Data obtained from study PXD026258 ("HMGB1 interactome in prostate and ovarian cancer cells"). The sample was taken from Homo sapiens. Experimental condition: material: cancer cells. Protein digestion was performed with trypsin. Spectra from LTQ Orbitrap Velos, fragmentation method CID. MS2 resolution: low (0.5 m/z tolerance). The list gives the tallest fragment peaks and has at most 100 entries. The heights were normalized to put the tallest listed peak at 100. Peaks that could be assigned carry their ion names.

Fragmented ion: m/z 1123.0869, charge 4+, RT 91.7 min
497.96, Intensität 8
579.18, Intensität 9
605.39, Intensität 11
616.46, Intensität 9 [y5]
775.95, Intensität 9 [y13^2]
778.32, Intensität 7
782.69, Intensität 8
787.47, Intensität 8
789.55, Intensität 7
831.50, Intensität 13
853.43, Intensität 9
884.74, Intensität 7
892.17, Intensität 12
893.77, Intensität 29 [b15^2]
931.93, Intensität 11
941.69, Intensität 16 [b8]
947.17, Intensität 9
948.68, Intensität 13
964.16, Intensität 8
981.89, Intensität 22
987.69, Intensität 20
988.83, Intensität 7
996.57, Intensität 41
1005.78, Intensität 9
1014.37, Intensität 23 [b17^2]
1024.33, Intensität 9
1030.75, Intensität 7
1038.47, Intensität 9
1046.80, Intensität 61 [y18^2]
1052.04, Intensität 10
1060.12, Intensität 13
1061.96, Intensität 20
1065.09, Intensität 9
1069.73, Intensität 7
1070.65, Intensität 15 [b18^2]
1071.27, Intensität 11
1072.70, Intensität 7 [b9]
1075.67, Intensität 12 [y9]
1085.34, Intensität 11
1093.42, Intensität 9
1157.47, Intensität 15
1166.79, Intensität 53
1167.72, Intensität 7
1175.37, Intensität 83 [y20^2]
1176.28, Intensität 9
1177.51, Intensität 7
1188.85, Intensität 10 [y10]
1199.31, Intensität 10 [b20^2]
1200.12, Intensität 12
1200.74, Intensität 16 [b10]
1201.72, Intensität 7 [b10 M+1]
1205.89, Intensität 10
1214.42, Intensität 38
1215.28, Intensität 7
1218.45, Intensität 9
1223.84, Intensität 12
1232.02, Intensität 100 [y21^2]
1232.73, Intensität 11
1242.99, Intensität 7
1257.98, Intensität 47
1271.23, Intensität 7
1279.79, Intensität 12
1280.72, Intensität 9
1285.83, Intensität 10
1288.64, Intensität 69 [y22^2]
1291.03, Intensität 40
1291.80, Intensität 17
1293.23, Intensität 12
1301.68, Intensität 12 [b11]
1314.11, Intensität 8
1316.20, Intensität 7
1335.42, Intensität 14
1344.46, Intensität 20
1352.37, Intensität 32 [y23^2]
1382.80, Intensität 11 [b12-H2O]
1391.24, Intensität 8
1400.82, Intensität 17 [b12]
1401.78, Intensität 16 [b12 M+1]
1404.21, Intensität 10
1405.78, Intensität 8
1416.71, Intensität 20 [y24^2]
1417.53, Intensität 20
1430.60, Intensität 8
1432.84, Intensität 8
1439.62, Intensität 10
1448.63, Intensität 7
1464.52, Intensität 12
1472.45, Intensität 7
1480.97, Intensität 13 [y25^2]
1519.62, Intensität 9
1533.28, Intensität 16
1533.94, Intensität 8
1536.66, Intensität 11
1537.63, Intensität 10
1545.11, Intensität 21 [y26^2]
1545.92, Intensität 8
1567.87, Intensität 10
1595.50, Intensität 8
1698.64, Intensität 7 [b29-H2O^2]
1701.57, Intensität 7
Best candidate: LLQLKSEEMQTVQQEQLLQETQALQQSFLSEKDSLLQR isolated at M+1 (toss-up, 60%) / LLQLKSEEMQTVQQEQLLQETQ(deam)ALQQSFLSEKDSLLQR (long shot, 15%) / LLQLKSEEMQTVQQEQLLQETQALQ(deam)QSFLSEKDSLLQR (long shot, 5%)